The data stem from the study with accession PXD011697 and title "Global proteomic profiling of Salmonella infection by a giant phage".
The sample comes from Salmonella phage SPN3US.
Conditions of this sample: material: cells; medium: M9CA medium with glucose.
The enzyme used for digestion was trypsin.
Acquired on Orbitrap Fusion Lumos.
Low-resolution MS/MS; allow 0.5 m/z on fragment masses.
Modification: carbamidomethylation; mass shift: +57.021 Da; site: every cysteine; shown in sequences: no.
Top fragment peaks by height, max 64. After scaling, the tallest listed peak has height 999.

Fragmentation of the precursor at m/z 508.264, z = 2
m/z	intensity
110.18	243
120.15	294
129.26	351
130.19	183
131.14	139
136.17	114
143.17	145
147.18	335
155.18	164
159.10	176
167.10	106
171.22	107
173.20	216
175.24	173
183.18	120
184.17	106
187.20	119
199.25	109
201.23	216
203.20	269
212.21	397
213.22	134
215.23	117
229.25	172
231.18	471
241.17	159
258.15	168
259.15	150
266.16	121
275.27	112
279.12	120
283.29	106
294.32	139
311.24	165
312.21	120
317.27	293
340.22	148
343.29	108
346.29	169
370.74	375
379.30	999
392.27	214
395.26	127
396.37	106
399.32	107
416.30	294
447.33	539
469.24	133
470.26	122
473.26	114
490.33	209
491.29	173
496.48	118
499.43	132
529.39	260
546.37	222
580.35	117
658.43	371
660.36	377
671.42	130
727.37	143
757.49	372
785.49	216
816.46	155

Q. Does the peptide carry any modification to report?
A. Yes, report cyclisation to pyroglutamate on the N-terminus.

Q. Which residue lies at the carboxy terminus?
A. Lysine, symbol K.

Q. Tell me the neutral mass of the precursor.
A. A neutral mass of 1014.513 Da follows from (m/z − 1.00728) × 2.

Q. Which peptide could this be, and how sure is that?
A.
1. [Gln->pyro-Glu]-QFPNVTAQK - 99%

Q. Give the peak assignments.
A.
| m/z | ion |
|---|---|
| 120.15 | imm F |
| 147.18 | y1 |
| 231.18 | a2 |
| 241.17 | b2-H2O |
| 258.15 | y2-NH3 |
| 259.15 | b2 |
| 275.27 | y2 |
| 346.29 | y3 |
| 379.30 | y7^2+ |
| 447.33 | y4 |
| 499.43 | precursor-H2O^2+ |
| 529.39 | y5-NH3 |
| 546.37 | y5 |
| 660.36 | y6 |
| 757.49 | y7 |

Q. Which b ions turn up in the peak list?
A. b2.

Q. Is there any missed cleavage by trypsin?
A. Zero missed sites.

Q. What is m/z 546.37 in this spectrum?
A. For m/z 546.37, the assignment is y5: the last 5 residues (VTAQK), charge 1+.

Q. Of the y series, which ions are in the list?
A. y1, y2, y3, y4, y5, y6 and y7.